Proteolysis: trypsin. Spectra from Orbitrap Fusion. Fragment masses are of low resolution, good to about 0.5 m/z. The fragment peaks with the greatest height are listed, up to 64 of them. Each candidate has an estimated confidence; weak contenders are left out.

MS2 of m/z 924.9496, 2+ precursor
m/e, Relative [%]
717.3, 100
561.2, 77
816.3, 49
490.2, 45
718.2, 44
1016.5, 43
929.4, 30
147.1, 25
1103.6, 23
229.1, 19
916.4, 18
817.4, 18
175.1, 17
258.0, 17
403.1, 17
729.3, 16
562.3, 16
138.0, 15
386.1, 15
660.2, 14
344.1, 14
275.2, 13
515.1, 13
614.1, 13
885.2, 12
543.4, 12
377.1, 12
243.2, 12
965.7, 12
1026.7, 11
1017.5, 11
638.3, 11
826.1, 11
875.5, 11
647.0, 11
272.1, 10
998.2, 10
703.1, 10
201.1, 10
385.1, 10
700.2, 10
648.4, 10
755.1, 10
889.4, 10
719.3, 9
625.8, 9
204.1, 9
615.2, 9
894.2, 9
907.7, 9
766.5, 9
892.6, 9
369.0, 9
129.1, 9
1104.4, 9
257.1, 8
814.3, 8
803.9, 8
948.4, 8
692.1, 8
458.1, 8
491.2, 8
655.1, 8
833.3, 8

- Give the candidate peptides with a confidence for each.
    LDDSSNNSSLVGVASQQK: 99%

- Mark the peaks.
  y1 (147.1), a2 (201.1), b2 (229.1), y2-H2O (257.1), y2 (275.2), b3 (344.1), y3-H2O (385.1), y3-NH3 (386.1), y3 (403.1), y4 (490.2), y4 isotope (491.2), y5 (561.2), y5 isotope (562.3), b6-H2O (614.1), y6 (660.2), y7 (717.3), y7 isotope (718.2), b7-NH3 (729.3), y8 (816.3), y8 isotope (817.4), b8 (833.3), y9 (929.4), y10 (1016.5), y10 isotope (1017.5), y11 (1103.6), y11 isotope (1104.4)